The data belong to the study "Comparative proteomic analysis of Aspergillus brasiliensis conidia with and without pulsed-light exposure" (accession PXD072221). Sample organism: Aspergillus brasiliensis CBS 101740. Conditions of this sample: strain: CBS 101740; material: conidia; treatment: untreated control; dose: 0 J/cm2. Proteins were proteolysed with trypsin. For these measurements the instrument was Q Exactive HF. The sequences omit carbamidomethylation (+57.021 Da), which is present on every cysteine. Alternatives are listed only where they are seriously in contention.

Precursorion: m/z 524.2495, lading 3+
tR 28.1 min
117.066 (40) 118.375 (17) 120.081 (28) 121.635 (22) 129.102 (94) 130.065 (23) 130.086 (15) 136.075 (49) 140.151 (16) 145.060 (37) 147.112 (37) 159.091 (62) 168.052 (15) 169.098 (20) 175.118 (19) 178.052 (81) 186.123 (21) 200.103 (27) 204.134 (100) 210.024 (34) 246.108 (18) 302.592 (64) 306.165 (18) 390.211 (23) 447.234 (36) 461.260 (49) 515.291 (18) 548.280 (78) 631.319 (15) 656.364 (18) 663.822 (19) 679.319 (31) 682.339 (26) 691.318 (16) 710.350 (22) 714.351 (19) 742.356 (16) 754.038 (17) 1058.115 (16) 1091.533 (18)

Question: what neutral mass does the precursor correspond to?
1569.727 Da, the result of (m/z minus 1.00728) times 3.

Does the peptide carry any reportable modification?
Yes. To be listed: oxidation on M7.

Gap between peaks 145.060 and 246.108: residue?
Gap: 101.048 | Match: threonine (T) | Residue mass: 101.048

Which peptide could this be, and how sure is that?
SGTLREM[Oxidation]TMTGWGK, probability 0.95

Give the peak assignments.
a2 (117.07), y1-18 (129.10), y1-17 (130.09), b2 (145.06), y1 (147.11), Imm-W (159.09), y2-18 (186.12), y2 (204.13), b3 (246.11), y3 (390.21), y4 (447.23), b5 (515.29), y5 (548.28), y6 (679.32), y13-64^2 (710.35), y13^2 (742.36)

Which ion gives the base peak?
The ion y2 accounts for m/z 204.134: the last 2 residues (GK), charge 1+.

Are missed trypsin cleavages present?
It contains 1, located after R5.

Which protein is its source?
Nephrocystin 3-like N-terminal domain-containing protein (ASPBRDRAFT_162737, A0A1L9U5M6), residues 812 to 825.

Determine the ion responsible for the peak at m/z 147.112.
The peak at m/z 147.112 comes from y1, that is, the last residue (K), charge 1+.